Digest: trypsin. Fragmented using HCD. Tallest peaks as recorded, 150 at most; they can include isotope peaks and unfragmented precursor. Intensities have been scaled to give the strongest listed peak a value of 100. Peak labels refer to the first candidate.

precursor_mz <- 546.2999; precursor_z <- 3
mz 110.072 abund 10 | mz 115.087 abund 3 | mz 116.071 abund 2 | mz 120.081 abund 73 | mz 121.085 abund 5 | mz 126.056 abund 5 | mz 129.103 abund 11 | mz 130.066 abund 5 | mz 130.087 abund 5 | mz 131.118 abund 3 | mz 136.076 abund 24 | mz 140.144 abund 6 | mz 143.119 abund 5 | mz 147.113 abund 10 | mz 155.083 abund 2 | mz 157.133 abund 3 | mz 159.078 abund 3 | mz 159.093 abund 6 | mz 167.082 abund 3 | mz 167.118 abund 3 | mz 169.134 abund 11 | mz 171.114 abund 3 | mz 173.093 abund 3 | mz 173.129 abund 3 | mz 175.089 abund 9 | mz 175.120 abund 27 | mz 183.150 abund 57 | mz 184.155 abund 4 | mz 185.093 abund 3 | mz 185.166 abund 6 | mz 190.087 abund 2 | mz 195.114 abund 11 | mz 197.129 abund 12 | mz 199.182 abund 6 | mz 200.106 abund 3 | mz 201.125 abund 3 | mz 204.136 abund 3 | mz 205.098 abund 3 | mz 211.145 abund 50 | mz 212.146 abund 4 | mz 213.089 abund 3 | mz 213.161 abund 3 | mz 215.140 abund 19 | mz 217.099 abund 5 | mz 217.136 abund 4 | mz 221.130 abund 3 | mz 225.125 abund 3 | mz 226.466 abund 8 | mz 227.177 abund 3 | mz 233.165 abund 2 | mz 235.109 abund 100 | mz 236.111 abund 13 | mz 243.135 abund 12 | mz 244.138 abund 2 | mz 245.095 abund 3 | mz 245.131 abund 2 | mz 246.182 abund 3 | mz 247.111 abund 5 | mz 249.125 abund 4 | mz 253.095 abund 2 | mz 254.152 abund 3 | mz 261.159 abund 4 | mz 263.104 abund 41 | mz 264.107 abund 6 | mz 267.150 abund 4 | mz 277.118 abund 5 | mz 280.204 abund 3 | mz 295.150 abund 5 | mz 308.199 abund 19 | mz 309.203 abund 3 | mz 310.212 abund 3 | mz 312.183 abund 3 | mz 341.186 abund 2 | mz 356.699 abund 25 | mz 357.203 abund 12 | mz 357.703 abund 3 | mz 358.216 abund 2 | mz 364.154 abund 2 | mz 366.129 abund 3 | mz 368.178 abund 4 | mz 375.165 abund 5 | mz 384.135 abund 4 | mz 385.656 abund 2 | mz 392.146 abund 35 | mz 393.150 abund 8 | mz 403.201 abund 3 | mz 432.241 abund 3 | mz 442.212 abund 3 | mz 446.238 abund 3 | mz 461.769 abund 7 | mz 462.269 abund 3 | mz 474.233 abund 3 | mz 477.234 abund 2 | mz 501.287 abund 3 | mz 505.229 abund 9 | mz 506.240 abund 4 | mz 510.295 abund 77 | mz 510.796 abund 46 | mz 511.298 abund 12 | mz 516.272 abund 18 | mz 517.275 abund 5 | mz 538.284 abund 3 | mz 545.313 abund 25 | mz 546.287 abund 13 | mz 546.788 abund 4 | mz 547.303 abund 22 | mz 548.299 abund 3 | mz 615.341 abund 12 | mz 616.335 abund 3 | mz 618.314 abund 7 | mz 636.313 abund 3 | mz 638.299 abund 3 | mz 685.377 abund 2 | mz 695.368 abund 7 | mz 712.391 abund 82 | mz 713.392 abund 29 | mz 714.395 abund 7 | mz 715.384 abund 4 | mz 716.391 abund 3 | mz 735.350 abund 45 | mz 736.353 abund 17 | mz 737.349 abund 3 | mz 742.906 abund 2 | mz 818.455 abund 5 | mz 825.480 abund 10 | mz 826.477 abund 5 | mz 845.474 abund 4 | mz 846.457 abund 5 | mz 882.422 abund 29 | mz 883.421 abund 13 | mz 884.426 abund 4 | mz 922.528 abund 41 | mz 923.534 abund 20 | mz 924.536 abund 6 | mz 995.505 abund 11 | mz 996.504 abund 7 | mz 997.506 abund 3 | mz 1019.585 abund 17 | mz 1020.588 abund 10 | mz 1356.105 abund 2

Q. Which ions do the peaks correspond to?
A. {"110.072": "imm. H", "120.081": "imm. F", "121.085": "imm. F isotope", "167.118": "internal PP-CO", "169.134": "internal PV-CO", "175.120": "y1", "183.150": "internal LP-CO", "184.155": "internal LP-CO isotope", "195.114": "internal PP", "197.129": "internal PV", "199.182": "internal IL-CO", "205.098": "internal GF", "211.145": "internal LP", "212.146": "internal LP isotope", "215.140": "internal EI-CO", "225.125": "internal EI-H2O", "227.177": "internal IL", "235.109": "a2", "236.111": "a2 isotope", "243.135": "internal EI", "244.138": "internal EI isotope", "245.095": "b2-H2O", "249.125": "internal FE-CO", "254.152": "internal PVG", "263.104": "b2", "264.107": "b2 isotope", "277.118": "internal FE", "295.150": "y2-NH3", "308.199": "internal LPP", "309.203": "internal LPP isotope", "310.212": "internal LPV", "312.183": "y2", "356.699": "y6++", "357.203": "y6++ isotope", "357.703": "y6++ 2nd isotope", "364.154": "a3", "392.146": "b3", "393.150": "b3 isotope", "461.769": "y8++", "462.269": "y8++ isotope", "477.234": "a4", "505.229": "b4", "510.295": "y9++", "510.796": "y9++ isotope", "511.298": "y9++ 2nd isotope", "516.272": "y4", "517.275": "y4 isotope", "538.284": "internal PVGFH", "615.341": "y5", "618.314": "b5", "695.368": "y6-NH3", "712.391": "y6", "713.392": "y6 isotope", "714.395": "y6 2nd isotope", "825.480": "y7", "826.477": "y7 isotope", "922.528": "y8", "923.534": "y8 isotope", "924.536": "y8 2nd isotope", "1019.585": "y9", "1020.588": "y9 isotope"}

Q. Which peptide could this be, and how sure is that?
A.
  DFEILPPLPVGFHR [99%]

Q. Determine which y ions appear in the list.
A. y1, y2, y4, y5, y6, y7, y8 and y9.

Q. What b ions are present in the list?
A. b2, b3, b4 and b5.

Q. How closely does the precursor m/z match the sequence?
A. theoretical_mz=546.2997; error=+0.3 ppm.

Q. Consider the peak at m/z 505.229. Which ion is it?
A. The ion b4 gives the peak at m/z 505.229; it corresponds to the first 4 residues (DFEI), charge 1+.